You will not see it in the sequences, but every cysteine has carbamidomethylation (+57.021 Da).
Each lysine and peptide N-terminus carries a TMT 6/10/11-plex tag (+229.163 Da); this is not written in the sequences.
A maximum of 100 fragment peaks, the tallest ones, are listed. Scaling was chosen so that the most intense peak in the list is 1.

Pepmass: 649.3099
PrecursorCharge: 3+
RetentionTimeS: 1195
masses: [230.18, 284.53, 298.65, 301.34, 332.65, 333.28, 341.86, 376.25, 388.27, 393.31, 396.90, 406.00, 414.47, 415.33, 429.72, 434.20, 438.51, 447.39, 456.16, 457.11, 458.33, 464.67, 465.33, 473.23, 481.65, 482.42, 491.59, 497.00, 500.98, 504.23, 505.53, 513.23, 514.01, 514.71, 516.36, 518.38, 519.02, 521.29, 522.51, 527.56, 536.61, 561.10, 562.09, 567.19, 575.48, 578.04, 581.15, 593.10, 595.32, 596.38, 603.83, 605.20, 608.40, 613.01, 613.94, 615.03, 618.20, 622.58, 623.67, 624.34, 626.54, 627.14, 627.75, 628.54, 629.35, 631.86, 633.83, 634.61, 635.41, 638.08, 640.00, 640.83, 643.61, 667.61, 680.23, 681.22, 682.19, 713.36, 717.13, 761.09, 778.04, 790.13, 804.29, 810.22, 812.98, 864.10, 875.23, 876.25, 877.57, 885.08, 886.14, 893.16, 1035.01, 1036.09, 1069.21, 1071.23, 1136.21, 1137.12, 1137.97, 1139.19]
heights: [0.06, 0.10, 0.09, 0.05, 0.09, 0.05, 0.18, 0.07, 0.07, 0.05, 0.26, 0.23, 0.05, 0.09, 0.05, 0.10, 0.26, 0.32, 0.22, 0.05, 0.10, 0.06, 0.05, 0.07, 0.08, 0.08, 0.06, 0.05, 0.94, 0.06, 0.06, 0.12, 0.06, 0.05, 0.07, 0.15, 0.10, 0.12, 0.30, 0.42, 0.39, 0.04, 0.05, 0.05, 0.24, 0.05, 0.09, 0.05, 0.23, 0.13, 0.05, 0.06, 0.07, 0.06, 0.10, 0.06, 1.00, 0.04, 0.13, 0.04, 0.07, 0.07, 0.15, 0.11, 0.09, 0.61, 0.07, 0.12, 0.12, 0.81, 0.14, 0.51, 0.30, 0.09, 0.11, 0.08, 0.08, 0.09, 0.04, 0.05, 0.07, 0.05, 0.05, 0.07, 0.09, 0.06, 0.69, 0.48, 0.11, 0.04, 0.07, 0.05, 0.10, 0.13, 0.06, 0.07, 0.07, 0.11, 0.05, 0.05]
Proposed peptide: NNHSQTCPQEQAFR (prob. 99%)
Share of listed intensity explained: 26% | Backbone bonds with an ion: 9 of 13 | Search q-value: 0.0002 | Measured neutral mass: 1944.908 Da | Residues the ladder does not order: N1-N2, P8-E10, F13-R14
Fragment matches: y7 = 875.23; y7 isotope = 876.25; b7^2+ = 536.61; parent-18^3+ = 643.61; y7^2+ = 438.51; b3 = 595.32; b5^2+ = 406.00; b6^2+ = 456.16; b4^2+ = 341.86; y8^2+ = 518.38; b9-18^2+ = 640.00; y4 = 521.29; b13-18^2+ = 877.57; b2 = 458.33; b12^2+ = 812.98; b10^2+ = 713.36; y3 = 393.31

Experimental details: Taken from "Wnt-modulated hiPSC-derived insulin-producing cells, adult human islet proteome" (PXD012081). Sample source (organism): Homo sapiens. Recorded for this sample: run type: fraction series; material: hiPSC-derived pancreatic endocrine cells and adult pancreatic islets (mixed in TMT pool); extract: basic pH reversed-phase peptide fraction. Proteins were cut into peptides with trypsin. Which instrument and fragmentation? Orbitrap Fusion and CID. Fragment masses are of low resolution, good to about 0.5 m/z.